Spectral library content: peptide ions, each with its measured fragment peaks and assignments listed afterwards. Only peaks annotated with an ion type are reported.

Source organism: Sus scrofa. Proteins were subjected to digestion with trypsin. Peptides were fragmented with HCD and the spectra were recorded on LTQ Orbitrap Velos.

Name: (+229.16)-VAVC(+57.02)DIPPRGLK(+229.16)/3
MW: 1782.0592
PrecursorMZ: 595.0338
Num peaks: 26
133.045 1 imm C(cam)
230.172 24 cleaved tag
276.067 3 int. C(+57.02)D
301.246 7 a1
329.241 10 b1
376.278 4 y1
391.762 3 y5-NH3++
400.278 11 b2
440.288 17 y6-NH3++
446.171 1 int. AVC(+57.02)D
448.801 21 y6++
496.835 2 y7-NH3++
499.348 7 b3
505.343 100 y7++
546.386 7 y3
642.874 1 y9++
659.377 2 b4
685.462 2 y4-NH3
692.407 2 y10++
727.927 9 y11++
774.407 52 b5
782.514 8 y5-NH3
799.542 2 y5
879.568 7 y6-NH3
887.491 6 b6
896.597 5 y6
Certainty: confident, 99%

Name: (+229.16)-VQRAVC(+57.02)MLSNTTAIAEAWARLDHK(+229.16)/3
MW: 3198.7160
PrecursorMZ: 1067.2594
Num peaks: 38
230.172 29 cleaved tag
329.244 3 b1
376.278 28 y1
513.339 100 y2
594.334 4 b8++
613.351 19 y8++
628.369 5 y3
637.852 3 b9++
694.871 5 b10++
713.384 4 y10++
736.888 3 b11-NH3++
741.451 7 y4
745.399 6 b11++
766.484 3 b5-NH3
786.918 3 b12-H2O++
787.423 5 b12-NH3++
795.926 8 b12++
822.440 7 b13-H2O++
831.445 14 b13++
887.993 7 b14++
888.491 9 b14++ M+1
923.508 6 b15++
951.569 3 y6-NH3
988.031 5 b16++
1023.554 5 b17++
1057.572 3 b7-NH3
1061.251 16 precursor-H2O+++
1061.585 52 precursor-NH3+++
1154.676 3 y7
1225.726 5 y8
1335.704 7 b22-NH3++
1344.212 57 b22++
1354.759 5 y9
1412.742 7 b23++
1425.792 6 y10
1426.795 6 y10 M+1
1521.825 16 y11-NH3
1975.080 4 b16
Certainty: confident, 99%